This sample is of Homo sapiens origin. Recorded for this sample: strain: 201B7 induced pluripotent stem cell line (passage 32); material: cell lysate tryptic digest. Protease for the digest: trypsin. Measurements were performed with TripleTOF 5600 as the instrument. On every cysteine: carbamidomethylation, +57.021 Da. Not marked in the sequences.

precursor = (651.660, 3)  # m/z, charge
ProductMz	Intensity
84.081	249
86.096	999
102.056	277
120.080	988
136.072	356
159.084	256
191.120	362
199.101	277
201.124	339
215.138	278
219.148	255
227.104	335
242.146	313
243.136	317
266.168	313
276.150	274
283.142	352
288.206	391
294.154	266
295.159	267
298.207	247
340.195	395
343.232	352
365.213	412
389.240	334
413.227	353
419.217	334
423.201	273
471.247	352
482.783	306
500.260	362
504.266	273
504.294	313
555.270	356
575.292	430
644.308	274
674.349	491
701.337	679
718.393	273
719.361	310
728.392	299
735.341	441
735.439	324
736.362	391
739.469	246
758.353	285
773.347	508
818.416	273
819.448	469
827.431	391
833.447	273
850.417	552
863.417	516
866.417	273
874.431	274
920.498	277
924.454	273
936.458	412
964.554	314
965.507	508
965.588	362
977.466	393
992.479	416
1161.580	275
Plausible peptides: {"LQECIELFTTVETLEK": "very likely, 90%"}
Formula: C86H141N19O30S
Intensity explained: 21%
Bond coverage: 7 of 15
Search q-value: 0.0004
Taxon: Homo sapiens
Measured neutral mass: 1951.958 Da
Assigned peaks: immonium L/I (86.096), immonium F (120.080), b6+ (773.347), y7+ (819.448), y3+ (389.240), b2+ (242.146), immonium E (102.056), y8+ (920.498), b5+ (644.308), y6+ (718.393), immonium K-NH3 (84.081)